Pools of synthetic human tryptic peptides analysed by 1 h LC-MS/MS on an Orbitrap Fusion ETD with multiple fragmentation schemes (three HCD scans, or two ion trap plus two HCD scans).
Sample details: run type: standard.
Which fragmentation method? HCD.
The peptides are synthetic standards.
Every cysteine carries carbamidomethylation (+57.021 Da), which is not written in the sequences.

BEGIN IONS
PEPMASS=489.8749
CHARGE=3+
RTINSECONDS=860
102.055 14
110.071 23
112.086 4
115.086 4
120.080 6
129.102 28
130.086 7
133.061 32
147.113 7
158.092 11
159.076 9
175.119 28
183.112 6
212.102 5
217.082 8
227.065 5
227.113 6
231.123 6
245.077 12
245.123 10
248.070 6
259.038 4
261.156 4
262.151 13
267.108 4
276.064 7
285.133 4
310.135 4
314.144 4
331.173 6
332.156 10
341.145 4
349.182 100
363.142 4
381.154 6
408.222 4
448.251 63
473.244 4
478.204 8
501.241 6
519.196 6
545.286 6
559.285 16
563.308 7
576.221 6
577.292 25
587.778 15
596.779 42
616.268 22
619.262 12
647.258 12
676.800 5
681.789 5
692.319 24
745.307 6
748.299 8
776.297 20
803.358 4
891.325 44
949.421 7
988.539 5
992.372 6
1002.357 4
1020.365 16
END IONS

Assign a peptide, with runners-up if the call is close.
DCSRGAEDEVSSR - 99%

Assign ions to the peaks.
175.119 y1 | 262.151 y2 | 349.182 y3 | 448.251 y4 | 577.292 y5 | 692.319 y6 | 949.421 y9 | 596.779 y11(2+) | 676.800 y12(2+) | 276.064 b2 | 519.196 b4 | 576.221 b5 | 647.258 b6 | 776.297 b7 | 891.325 b8 | 1020.365 b9 | 158.092 y1-17 | 245.123 y2-17 | 331.173 y3-18 | 332.156 y3-17 | 559.285 y5-18 | 803.358 y7-18 | 587.778 y11-18(2+) | 1002.357 b9-18 | 248.070 a2 | 619.262 a6 | 748.299 a7 | 992.372 a9 | 217.082 ED-28 internal | 227.065 ED-18 internal | 245.077 ED internal | 102.055 imm(E) | 112.086 imm(R-17)